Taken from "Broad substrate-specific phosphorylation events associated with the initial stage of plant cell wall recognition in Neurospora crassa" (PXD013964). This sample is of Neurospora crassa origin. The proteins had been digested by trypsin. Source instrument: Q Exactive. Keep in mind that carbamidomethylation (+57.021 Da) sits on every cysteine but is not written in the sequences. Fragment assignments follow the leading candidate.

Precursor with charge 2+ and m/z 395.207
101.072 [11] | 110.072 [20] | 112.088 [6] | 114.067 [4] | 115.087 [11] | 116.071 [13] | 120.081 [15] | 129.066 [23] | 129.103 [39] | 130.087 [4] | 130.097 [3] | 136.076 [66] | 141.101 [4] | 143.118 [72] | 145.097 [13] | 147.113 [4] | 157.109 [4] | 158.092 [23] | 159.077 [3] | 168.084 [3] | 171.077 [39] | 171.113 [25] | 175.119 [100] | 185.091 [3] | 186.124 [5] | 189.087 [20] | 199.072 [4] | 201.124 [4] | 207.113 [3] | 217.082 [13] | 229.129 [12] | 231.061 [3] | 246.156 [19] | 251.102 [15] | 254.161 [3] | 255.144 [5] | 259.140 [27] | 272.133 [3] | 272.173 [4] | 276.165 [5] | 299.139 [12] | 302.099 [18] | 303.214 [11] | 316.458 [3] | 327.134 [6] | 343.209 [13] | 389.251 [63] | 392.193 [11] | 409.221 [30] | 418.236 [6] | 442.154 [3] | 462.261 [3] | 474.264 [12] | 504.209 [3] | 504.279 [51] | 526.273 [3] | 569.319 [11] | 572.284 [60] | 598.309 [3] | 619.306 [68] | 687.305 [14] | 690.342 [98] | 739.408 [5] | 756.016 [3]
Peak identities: y1 +R at 175.119, y2 +T at 276.165, y3 +I at 389.251, y4 +D at 504.279, y5 +D at 619.306, y6 +A at 690.342, b2 +VA at 171.113, y1-H2O at 157.109, y1-NH3 at 158.092, y2-NH3 at 259.140, a2 at 143.118, internal DD at 231.061, internal ADD at 302.099, immonium R-NH3 at 112.088
Peptide: VADDITR, probability 99%
Modifications: none
Explained intensity: 48%
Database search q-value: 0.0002
Source protein: ATP-dependent RNA helicase dbp2 (drh-1, Q7SBC6)
Protein positions: 393-399
Neutral mass: 788.399 Da